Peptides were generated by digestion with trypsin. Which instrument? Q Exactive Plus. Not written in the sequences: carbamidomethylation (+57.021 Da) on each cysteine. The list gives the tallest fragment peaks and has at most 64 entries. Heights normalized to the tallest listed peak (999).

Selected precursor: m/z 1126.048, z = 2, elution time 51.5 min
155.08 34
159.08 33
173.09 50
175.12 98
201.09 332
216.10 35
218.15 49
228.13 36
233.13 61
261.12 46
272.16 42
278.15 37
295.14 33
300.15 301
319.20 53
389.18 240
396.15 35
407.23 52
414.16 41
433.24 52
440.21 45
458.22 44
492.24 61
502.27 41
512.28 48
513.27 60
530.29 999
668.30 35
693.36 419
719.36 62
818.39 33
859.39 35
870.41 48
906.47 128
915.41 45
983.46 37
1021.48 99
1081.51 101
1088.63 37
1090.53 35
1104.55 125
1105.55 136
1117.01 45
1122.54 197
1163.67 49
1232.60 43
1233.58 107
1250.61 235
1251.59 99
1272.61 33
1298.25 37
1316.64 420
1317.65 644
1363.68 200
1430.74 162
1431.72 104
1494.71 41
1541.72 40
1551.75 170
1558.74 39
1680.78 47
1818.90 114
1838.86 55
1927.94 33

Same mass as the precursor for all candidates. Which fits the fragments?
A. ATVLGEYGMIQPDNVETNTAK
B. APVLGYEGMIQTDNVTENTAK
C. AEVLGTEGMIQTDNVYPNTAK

C, namely AEVLGTEGMIQTDNVYPNTAK. Matches among the b and y ions: 7 for A, 4 for B and 18 for C.

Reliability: confident, 99%
Annotation: 159.08 = int(GT); 173.09 = a2; 201.09 = b2; 216.10 = int(NT); 218.15 = y2; 233.13 = int(YP-CO); 261.12 = int(YP); 272.16 = a3; 300.15 = b3; 319.20 = y3; 433.24 = y4; 458.22 = int(IQTD); 512.28 = y5-H2O; 513.27 = y5-NH3; 530.29 = y5; 693.36 = y6; 870.41 = b9-H2O; 906.47 = y8; 1021.48 = y9; 1081.51 = y20-H2O^2; 1090.53 = y20^2; 1122.54 = y10; 1232.60 = y11-H2O; 1233.58 = y11-NH3; 1250.61 = y11; 1363.68 = y12; 1494.71 = y13; 1541.72 = b15-NH3; 1551.75 = y14; 1558.74 = b15; 1680.78 = y15; 1838.86 = y17